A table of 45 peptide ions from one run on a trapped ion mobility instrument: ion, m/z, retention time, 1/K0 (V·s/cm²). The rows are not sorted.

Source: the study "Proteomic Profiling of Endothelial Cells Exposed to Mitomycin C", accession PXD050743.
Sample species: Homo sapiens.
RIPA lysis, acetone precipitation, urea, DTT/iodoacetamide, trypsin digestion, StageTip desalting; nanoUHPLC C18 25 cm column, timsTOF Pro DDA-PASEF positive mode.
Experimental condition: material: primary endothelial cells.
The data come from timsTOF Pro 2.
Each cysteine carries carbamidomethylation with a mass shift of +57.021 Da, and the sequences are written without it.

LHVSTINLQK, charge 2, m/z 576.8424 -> 1/K0 0.906, RT 19.6 min
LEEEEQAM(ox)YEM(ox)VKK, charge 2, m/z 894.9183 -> 1/K0 1.084, RT 19.9 min
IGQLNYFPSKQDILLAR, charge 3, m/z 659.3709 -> 1/K0 0.864, RT 44.8 min
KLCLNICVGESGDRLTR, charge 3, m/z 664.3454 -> 1/K0 0.940, RT 30.2 min
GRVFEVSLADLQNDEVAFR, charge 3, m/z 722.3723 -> 1/K0 0.978, RT 51.6 min
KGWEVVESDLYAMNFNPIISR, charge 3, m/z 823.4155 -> 1/K0 0.929, RT 57.6 min
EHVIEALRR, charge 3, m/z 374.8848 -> 1/K0 0.701, RT 11.0 min
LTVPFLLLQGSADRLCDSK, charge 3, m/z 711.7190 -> 1/K0 0.872, RT 57.4 min
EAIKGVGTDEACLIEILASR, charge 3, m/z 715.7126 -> 1/K0 0.953, RT 54.4 min
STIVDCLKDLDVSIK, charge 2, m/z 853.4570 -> 1/K0 1.129, RT 51.9 min
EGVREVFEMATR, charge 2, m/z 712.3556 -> 1/K0 0.989, RT 30.8 min
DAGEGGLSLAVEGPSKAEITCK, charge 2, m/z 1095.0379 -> 1/K0 1.232, RT 31.7 min
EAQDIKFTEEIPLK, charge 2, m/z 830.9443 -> 1/K0 1.091, RT 36.2 min
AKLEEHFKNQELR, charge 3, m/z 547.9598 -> 1/K0 0.822, RT 10.6 min
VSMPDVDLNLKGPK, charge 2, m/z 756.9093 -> 1/K0 1.049, RT 35.3 min
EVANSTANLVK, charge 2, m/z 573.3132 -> 1/K0 0.884, RT 13.8 min
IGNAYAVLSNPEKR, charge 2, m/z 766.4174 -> 1/K0 1.104, RT 21.4 min
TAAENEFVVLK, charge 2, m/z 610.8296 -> 1/K0 0.915, RT 31.0 min
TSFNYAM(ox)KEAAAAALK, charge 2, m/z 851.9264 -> 1/K0 1.181, RT 23.2 min
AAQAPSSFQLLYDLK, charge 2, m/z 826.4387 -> 1/K0 1.086, RT 52.3 min
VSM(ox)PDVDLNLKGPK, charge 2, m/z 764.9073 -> 1/K0 1.048, RT 24.3 min
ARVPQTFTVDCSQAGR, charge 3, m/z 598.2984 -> 1/K0 0.800, RT 18.2 min
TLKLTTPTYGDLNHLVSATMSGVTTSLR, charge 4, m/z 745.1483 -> 1/K0 1.024, RT 59.1 min
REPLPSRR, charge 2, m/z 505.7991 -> 1/K0 0.833, RT 6.2 min
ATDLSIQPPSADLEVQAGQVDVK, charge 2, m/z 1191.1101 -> 1/K0 1.263, RT 44.1 min
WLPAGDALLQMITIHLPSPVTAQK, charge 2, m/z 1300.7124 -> 1/K0 1.396, RT 63.3 min
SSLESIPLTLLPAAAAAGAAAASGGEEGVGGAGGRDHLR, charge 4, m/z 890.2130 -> 1/K0 1.090, RT 59.0 min
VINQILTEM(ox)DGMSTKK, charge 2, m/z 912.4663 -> 1/K0 1.109, RT 23.3 min
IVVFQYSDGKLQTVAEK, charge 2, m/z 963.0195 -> 1/K0 1.180, RT 35.7 min
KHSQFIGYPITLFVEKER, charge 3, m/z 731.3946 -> 1/K0 0.994, RT 44.1 min
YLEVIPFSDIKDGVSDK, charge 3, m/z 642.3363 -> 1/K0 0.866, RT 48.4 min
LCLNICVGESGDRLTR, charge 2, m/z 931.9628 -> 1/K0 1.112, RT 35.3 min
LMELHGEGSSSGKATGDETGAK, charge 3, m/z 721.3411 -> 1/K0 0.976, RT 10.4 min
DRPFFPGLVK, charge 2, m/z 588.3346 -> 1/K0 0.924, RT 36.5 min
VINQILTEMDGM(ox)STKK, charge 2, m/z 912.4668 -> 1/K0 1.126, RT 32.0 min
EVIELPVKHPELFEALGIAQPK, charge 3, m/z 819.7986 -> 1/K0 1.080, RT 54.6 min
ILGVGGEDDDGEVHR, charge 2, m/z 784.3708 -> 1/K0 1.054, RT 17.7 min
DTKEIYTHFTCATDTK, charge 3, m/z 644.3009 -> 1/K0 0.852, RT 20.9 min
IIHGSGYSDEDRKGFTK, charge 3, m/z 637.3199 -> 1/K0 0.892, RT 9.0 min
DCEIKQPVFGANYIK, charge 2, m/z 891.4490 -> 1/K0 1.095, RT 32.9 min
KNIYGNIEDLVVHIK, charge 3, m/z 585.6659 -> 1/K0 0.853, RT 46.8 min
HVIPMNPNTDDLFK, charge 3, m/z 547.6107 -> 1/K0 0.881, RT 35.5 min
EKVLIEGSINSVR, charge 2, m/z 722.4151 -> 1/K0 1.004, RT 22.9 min
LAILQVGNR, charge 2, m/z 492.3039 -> 1/K0 0.803, RT 30.1 min
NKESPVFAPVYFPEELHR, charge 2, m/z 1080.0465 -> 1/K0 1.192, RT 43.5 min